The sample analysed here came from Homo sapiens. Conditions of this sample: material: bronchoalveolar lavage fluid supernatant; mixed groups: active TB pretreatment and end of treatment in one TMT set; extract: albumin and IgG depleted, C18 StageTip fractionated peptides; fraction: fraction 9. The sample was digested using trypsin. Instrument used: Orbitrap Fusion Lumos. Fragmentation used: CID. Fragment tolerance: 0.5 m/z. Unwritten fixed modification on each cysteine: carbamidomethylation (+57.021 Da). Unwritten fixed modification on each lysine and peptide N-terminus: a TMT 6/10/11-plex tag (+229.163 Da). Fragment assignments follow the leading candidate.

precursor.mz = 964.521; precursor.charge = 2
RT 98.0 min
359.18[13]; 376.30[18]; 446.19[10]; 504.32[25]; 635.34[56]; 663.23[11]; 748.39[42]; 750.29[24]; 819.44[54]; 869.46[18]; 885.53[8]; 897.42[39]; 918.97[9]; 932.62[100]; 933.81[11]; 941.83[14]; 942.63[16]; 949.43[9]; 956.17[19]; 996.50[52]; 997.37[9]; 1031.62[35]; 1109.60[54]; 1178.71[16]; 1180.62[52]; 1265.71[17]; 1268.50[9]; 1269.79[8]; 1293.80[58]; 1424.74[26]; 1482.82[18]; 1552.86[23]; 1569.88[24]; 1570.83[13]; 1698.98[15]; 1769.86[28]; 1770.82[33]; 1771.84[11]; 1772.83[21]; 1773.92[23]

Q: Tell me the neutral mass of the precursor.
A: 1927.027 Da = 2 × (m/z − 1.00728).

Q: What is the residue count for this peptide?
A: Residues: 13.

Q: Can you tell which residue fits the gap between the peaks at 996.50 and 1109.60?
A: Between the peaks lies a gap of 113.10, matching leucine or isoleucine (L/I), for which the residue mass is 113.08.

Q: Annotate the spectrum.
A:
376.30 y1
504.32 y2
635.34 y3
748.39 y4
819.44 y5
932.62 y6
1031.62 y7
1178.71 y8
1265.71 y9
1482.82 y11
1569.88 y12
359.18 b1
446.19 b2
663.23 b4
750.29 b5
897.42 b6
996.50 b7
1109.60 b8
1180.62 b9
1293.80 b10
1424.74 b11
869.46 a6
1552.86 b12 or y12-NH3
933.81 y6 iso1
997.37 b7 iso1
1570.83 y12 iso1

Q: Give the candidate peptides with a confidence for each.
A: ESGCSFVLALMQK (0.99)